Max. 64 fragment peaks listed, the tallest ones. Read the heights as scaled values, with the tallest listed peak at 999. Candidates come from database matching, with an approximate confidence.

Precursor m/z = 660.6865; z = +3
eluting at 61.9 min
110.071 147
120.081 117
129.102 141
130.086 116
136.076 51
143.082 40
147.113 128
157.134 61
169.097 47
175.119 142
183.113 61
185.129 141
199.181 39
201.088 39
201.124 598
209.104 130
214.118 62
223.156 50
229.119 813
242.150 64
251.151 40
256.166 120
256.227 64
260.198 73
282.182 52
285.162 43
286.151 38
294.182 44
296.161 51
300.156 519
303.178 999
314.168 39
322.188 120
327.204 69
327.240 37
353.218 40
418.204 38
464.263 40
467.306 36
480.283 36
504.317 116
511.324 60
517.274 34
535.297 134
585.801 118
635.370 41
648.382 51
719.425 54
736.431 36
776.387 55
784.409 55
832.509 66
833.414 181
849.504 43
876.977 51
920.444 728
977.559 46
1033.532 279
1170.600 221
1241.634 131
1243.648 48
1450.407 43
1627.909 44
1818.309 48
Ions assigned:
y2 303.18
b2 229.12
y9 920.44
a2 201.12
b3 300.16
y10 1033.53
y11 1170.60
y8 833.41
imm H 110.07
y1 175.12
int(AL) 185.13
y12 1241.63
int(AH) 209.10
int(ALA) 256.17
int(LAH) 322.19
y11²⁺ 585.80
int(ALAA) 327.20
int(AAA) 214.12
int(AL-CO) 157.13
y16²⁺ 784.41
y7 776.39
int(HI-CO) 223.16
int(HI) 251.15
int(AA) 143.08
int(EA) 201.09
y3 418.20
y2-NH3 286.15
y4 517.27
Putative peptide: VEALAAALAHISGATSVDQR
Reliability: high
Explained intensity: 73%
Cleavages seen: 13 of 19
From protein: Nucleolar RNA helicase 2 (DDX21, Q9NR30)
Residues: 608-627
Taxon: Homo sapiens
Residues whose order the peaks leave open: V1-E2, A5-L8, A14-S16

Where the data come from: Sample species: Homo sapiens. The fragmentation method was HCD.